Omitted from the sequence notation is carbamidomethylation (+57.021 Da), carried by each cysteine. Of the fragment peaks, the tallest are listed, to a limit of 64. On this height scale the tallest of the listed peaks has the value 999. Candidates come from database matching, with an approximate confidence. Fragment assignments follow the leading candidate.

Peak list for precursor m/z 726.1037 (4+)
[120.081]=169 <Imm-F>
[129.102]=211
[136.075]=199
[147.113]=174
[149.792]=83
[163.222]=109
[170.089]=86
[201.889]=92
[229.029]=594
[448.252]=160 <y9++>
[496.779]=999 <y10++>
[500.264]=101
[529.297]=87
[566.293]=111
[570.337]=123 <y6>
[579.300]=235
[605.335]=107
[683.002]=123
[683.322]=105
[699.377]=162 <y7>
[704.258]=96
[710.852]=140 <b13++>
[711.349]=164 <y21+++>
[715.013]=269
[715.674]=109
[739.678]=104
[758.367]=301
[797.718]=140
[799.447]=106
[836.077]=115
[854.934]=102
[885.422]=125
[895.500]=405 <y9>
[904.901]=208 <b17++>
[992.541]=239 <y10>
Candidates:
* DFHGELALHSLAESDGETPPVEGLGAPR (90%)
Formula: C126H193N35O44
Theoretical neutral mass: 2900.3941 Da
Intensity explained: 42%
Taxon: Homo sapiens
Order taken from the database: D1-A7, L8-E13, S14-E17, P20-V21, G23-R28

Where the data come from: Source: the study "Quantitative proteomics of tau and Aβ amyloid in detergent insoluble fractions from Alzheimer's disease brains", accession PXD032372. The sample analysed here came from Homo sapiens. Sample conditions: material: frontal cortex; clinical group: Alzheimer's disease. The digestion used trypsin. Spectra were acquired by HCD fragmentation; the instrument was Orbitrap Eclipse.